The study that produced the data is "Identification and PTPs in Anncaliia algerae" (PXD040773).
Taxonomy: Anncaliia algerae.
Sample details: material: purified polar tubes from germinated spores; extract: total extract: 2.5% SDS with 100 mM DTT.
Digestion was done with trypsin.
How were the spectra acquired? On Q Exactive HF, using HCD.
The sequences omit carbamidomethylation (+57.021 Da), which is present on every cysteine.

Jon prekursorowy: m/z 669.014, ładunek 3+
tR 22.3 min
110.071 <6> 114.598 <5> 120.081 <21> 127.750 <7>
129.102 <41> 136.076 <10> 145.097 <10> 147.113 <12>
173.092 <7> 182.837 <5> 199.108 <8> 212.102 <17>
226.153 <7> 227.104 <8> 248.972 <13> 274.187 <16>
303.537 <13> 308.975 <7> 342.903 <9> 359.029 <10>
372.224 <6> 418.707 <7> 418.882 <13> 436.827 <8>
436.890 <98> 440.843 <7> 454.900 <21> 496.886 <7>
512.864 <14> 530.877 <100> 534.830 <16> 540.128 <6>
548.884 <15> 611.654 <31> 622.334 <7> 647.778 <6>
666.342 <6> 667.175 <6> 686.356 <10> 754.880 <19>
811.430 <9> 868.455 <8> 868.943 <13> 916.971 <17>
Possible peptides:
* ATPNLHVLRPCDEVEVR (very likely)
Monoisotopic mass: 2004.0211 Da
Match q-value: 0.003
Protein: Transketolase-like pyrimidine-binding domain-containing protein (H312_01747, A0A059F1H9)
Observed mass: 2004.020 Da
Marked peaks:
  611.654 y15+++
  754.880 y12++
  916.971 y15++
  274.187 y2
  686.356 y11++
  145.097 a2
  811.430 y13++
  868.455 y14++
  173.092 b2
  110.071 imm(H)